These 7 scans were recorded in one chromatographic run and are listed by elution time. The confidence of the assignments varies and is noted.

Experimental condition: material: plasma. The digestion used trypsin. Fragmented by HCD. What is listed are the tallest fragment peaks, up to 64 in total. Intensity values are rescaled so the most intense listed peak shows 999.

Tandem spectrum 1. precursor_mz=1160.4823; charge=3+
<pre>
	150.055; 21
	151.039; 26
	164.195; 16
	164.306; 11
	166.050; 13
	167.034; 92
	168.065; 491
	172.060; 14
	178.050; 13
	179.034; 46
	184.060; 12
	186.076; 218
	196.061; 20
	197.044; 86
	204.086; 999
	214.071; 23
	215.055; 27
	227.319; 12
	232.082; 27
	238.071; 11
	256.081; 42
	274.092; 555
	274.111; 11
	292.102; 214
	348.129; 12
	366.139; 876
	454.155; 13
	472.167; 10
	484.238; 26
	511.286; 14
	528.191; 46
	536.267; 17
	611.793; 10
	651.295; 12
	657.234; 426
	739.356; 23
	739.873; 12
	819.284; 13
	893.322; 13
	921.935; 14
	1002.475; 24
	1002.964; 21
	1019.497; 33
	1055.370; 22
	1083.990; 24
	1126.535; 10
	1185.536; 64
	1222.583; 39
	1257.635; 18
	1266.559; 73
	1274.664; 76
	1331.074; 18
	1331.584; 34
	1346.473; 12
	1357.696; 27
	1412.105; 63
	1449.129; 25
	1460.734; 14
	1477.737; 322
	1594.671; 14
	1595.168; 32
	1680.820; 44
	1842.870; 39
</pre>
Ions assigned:
* 536.267 = y5
* 651.295 = y6 +D
* 1019.497 = y10
* 511.286 = b6
* 1002.475 = y10-NH3
* 168.065 = ox HexNAc-2H2O
* 186.076 = ox HexNAc-H2O
* 204.086 = ox HexNAc
* 274.092 = ox NeuAc-H2O
* 292.102 = ox NeuAc
* 366.139 = ox HexHexNAc
* 528.191 = ox Hex2HexNAc
* 657.234 = ox HexHexNAcNeuAc
* 921.935 = Y3++
* 1002.964 = Y4++
* 1083.990 = Y5++
* 1274.664 = Y0
* 1477.737 = Y1
* 1680.820 = Y2
* 1842.870 = Y3
* 484.238 = internal PSALD
Interpretation: AAIPSALDTN[Glycan:HexNAc4Hex5NeuAc2]SSK [90%]

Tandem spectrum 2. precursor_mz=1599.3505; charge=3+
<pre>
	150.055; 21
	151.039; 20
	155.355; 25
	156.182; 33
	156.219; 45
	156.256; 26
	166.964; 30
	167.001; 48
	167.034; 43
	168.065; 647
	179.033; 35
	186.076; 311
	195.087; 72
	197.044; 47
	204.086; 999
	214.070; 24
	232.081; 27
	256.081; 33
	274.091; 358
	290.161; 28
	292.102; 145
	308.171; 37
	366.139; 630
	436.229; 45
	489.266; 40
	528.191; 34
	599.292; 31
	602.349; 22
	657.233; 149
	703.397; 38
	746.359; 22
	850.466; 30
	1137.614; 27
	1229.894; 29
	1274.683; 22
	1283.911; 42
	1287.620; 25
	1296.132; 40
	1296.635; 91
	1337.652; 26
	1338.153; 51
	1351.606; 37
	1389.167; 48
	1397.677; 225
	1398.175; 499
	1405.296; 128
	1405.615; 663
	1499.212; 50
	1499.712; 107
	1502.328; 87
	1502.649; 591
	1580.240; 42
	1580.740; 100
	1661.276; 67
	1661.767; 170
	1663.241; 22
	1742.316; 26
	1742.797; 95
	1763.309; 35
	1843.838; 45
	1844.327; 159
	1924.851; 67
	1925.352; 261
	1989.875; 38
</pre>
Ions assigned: no ion series assigned
Interpretation: unknown

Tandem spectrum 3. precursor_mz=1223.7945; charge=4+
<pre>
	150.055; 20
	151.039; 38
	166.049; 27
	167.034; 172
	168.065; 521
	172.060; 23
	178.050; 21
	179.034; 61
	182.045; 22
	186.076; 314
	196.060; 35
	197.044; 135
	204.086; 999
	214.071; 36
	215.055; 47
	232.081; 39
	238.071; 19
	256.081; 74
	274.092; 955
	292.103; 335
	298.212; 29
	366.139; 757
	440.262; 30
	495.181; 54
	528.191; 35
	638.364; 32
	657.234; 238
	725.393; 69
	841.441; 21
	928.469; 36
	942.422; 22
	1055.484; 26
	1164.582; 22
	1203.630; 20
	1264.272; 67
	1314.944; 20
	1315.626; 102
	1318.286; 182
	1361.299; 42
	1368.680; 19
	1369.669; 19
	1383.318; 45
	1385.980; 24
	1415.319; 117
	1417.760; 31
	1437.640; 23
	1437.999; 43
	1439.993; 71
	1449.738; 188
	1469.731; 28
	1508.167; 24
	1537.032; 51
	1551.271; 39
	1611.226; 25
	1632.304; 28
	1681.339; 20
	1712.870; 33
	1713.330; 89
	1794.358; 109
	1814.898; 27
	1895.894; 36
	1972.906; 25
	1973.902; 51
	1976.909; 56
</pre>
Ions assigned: no ion series assigned
Interpretation: no peptide assigned

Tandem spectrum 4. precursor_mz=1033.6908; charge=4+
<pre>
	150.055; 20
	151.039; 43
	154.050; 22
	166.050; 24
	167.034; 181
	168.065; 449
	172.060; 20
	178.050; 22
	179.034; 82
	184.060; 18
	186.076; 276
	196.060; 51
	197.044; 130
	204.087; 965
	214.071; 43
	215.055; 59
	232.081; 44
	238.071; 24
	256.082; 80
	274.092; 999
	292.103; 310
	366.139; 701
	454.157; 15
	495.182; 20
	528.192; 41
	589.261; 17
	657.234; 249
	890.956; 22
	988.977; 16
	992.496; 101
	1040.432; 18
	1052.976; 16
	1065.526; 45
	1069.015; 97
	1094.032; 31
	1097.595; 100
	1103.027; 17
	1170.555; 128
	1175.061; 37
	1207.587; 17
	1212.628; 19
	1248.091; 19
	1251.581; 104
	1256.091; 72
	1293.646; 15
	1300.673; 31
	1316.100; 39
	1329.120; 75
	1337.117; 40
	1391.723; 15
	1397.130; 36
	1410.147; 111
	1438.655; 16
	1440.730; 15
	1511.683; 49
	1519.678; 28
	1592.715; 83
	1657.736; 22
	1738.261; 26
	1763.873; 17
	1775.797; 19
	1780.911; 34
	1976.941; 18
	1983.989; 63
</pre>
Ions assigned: no ion series assigned
Interpretation: no peptide assigned

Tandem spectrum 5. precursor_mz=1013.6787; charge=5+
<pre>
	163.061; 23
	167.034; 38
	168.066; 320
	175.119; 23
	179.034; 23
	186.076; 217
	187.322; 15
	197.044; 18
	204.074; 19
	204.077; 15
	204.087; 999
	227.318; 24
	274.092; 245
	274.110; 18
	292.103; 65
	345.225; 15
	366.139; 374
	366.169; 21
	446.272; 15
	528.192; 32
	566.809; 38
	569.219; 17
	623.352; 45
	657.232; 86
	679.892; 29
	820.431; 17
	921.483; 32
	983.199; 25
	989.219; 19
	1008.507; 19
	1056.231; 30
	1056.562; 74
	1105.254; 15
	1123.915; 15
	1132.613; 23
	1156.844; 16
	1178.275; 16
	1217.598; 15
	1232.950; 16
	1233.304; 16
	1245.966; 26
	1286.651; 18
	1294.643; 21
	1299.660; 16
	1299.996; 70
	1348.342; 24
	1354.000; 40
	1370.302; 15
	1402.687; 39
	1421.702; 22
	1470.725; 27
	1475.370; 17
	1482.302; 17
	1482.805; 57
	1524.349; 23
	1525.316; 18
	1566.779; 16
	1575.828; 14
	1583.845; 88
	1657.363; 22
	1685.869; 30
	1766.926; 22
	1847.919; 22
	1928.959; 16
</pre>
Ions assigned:
* 175.119 = y1 +R
* 345.225 = y3 +GL
* 446.272 = y4 +T
* 820.431 = y7 +C[Carbamidomethyl]TL
* 921.483 = y8 +T
* 1132.613 = b10
* 566.809 = b10++
* 623.352 = b11++ +L
* 679.892 = b12++ +L
* 168.066 = ox HexNAc-2H2O
* 186.076 = ox HexNAc-H2O
* 204.087 = ox HexNAc
* 274.092 = ox NeuAc-H2O
* 292.103 = ox NeuAc
* 366.139 = ox HexHexNAc
* 528.192 = ox Hex2HexNAc
* 657.232 = ox HexHexNAcNeuAc
* 1056.231 = Y1+++
* 1123.915 = Y2+++
* 1482.302 = Y0++
* 1583.845 = Y1++
* 1056.562 = Y1+++ iso1
* 1482.805 = Y0++ iso1
Interpretation: LSLHRPALEDLLLGSEANLTC[Carbamidomethyl]TLTGLR, glycosylated (about 2101 Da of glycan, composition uncertain) [90%]

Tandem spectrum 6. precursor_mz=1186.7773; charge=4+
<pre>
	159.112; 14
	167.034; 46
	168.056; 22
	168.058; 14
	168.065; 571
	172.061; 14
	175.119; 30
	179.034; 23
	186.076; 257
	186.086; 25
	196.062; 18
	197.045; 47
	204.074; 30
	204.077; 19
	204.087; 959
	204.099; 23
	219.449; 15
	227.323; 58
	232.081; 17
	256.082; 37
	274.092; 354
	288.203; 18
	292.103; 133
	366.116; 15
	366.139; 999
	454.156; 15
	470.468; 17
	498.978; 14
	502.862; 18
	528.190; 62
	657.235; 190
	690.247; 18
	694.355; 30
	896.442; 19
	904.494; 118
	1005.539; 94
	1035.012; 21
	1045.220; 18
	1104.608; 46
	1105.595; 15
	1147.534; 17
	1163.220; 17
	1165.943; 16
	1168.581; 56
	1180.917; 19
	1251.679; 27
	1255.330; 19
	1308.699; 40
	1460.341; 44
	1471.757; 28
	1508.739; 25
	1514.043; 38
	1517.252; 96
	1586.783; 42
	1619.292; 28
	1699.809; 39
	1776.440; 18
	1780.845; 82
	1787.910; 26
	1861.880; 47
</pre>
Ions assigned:
* 175.119 = y1 +R
* 288.203 = y2 +I
* 694.355 = y6
* 904.494 = y8 +PL
* 1005.539 = y9 +T
* 1104.608 = y10 +V
* 1251.679 = y11 +F
* 1308.699 = y12 +G
* 1471.757 = y13 +Y
* 1586.783 = y14 +D
* 186.086 = b2 +AN
* 896.442 = b9-NH3
* 168.065 = ox HexNAc-2H2O
* 186.076 = ox HexNAc-H2O
* 204.087 = ox HexNAc
* 274.092 = ox NeuAc-H2O
* 292.103 = ox NeuAc
* 366.139 = ox HexHexNAc
* 528.190 = ox Hex2HexNAc
* 657.235 = ox HexHexNAcNeuAc
* 1517.252 = Y1++
* 1699.809 = Y3++
* 1780.845 = Y4++
* 1861.880 = Y5++
Interpretation: AN[Glycan:HexNAc4Hex5NeuAc1]LSSQALQMSLDYGFVTPLTSMSIR [90%]

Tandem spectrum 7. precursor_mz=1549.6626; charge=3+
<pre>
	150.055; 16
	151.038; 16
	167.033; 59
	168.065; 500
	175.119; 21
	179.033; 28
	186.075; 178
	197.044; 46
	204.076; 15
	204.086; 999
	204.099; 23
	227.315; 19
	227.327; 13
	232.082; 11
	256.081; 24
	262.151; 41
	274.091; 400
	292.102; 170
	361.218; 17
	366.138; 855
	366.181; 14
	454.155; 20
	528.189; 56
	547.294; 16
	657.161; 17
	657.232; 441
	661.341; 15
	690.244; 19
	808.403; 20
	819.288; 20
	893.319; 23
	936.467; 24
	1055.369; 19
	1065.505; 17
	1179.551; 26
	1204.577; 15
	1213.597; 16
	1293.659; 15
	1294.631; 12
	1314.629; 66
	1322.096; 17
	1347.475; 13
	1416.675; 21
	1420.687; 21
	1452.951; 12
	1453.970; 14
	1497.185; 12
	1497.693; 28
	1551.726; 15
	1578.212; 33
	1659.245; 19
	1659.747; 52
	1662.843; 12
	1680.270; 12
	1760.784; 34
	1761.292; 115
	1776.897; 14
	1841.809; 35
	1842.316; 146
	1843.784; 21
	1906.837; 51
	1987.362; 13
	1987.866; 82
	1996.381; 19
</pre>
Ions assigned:
* 175.119 = y1 +R
* 262.151 = y2 +S
* 361.218 = y3 +V
* 547.294 = y4 +W
* 661.341 = y5 +N
* 808.403 = y6 +F
* 936.467 = y7 +Q
* 1065.505 = y8 +E
* 1179.551 = y9 +N
* 1420.687 = y11 +QL
* 168.065 = ox HexNAc-2H2O
* 186.075 = ox HexNAc-H2O
* 204.086 = ox HexNAc
* 274.091 = ox NeuAc-H2O
* 292.102 = ox NeuAc
* 366.138 = ox HexHexNAc
* 528.189 = ox Hex2HexNAc
* 657.232 = ox HexHexNAcNeuAc
* 1314.629 = Y1++
* 1497.185 = Y3++
* 1578.212 = Y4++
* 1659.245 = Y5++
* 1497.693 = Y3++ iso1
* 1659.747 = Y5++ iso1
Interpretation: M[Oxidation]LNTSSLLEQLNEQFNWVSR, glycosylated (about 2222 Da of glycan, composition uncertain) [90%]